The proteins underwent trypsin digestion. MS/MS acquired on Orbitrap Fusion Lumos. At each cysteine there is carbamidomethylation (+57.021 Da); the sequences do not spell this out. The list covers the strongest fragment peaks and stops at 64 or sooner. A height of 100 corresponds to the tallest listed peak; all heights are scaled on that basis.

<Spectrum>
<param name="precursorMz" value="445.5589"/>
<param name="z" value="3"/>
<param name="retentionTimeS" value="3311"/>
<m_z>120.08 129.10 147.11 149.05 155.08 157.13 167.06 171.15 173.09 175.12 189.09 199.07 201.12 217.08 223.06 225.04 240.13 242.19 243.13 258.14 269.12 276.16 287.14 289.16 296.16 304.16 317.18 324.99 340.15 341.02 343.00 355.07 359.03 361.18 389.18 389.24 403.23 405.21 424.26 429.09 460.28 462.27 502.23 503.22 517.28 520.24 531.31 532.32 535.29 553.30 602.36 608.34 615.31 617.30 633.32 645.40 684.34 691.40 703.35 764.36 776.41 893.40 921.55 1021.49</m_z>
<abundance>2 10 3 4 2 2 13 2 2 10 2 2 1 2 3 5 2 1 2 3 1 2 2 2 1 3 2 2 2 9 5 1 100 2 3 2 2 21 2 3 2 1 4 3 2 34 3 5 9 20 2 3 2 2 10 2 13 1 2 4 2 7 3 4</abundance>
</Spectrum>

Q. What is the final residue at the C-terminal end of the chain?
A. R (arginine).

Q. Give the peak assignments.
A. 175.12 (y1 +R) | 304.16 (y2 +E) | 405.21 (y3 +T) | 520.24 (y4 +D) | 633.32 (y5 +L) | 764.36 (y6 +M) | 893.40 (y7 +E) | 1021.49 (y8 +K) | 287.14 (y2-NH3) | 502.23 (y4-H2O) | 615.31 (y5-H2O) | 296.16 (b3-H2O) | 424.26 (b4-H2O) | 553.30 (b5-H2O) | 684.34 (b6-H2O) | 173.09 (a2) | 389.18 (internal KEM)

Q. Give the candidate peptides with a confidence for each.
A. EAIKEMLDTER (prob. 99%)

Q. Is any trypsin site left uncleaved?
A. The count is 1, after K4.

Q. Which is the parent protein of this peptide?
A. Uncharacterized protein (g.15525, A0A1B6F860, Cuerna arida), residues 28 to 38.

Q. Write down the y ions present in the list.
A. y1, y2, y3, y4, y5, y6, y7 and y8.